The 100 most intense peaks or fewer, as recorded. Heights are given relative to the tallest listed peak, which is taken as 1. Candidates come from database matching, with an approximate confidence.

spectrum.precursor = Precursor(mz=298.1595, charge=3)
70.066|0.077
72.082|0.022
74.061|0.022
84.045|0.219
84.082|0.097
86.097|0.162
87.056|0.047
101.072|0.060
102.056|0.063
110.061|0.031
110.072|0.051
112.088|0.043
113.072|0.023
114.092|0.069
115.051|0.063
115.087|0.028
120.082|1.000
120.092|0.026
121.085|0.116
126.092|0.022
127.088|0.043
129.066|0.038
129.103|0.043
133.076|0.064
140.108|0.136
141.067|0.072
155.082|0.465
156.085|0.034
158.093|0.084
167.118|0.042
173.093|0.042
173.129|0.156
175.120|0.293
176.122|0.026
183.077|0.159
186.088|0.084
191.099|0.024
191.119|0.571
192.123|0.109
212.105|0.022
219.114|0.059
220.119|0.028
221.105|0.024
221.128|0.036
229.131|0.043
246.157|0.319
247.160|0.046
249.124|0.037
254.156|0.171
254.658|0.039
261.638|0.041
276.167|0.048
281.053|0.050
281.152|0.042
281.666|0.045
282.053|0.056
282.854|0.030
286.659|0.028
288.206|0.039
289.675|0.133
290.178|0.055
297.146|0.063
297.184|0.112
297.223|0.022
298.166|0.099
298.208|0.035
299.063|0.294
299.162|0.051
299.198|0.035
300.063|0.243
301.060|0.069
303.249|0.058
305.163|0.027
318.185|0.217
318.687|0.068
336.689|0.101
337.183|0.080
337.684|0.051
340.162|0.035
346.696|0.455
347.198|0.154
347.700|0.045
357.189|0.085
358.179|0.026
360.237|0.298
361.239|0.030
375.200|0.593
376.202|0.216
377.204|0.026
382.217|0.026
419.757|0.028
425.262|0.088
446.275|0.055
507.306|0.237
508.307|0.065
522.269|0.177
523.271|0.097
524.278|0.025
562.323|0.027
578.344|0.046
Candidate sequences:
  EAGGAFGKR (0.99)
Modified residues: none
Chemical formula: C38H61N13O12
Calculated monoisotopic mass: 891.4563 Da
Share of listed intensity explained: 40%
Taxon: Homo sapiens
Observed mass: 891.457 Da
Identified fragments: immonium E-H2O = 84.045, immonium K-NH3 = 84.082, a1 = 102.056, immonium R-NH3 = 112.088, immonium F = 120.082, immonium F M+1 = 121.085, y1-NH3 = 158.093, a2 = 173.093, y1 = 175.120, y1 M+1 = 176.122, b2-H2O = 183.077, internal-AGG = 186.088, y4++ = 254.156, y4++ M+1 = 254.658, y5++ = 289.675, y5++ M+1 = 290.178, y6++ = 318.185, y6++ M+1 = 318.687, y7++ = 346.696, y7++ M+1 = 347.198, y7++ M+2 = 347.700, y3 = 360.237, y3 M+1 = 361.239, y8++ = 382.217, y4 = 507.306, y4 M+1 = 508.307, y5 = 578.344

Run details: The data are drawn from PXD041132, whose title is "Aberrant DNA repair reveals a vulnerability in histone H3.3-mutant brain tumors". The sample was sourced from Homo sapiens. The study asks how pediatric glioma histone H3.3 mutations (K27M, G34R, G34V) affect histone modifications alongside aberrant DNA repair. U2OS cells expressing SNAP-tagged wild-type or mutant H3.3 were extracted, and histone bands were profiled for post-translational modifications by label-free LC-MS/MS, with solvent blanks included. Total extracts run on SDS-PAGE; histone and SNAP-H3.3 bands excised, propionylated, trypsin digested, C8 StageTip cleaned; C18 nanoLC 50-min gradient, Q Exactive HF DDA top10. Enzymatic digestion was performed using trypsin. For these measurements the instrument was Q Exactive HF and fragmentation was done by HCD.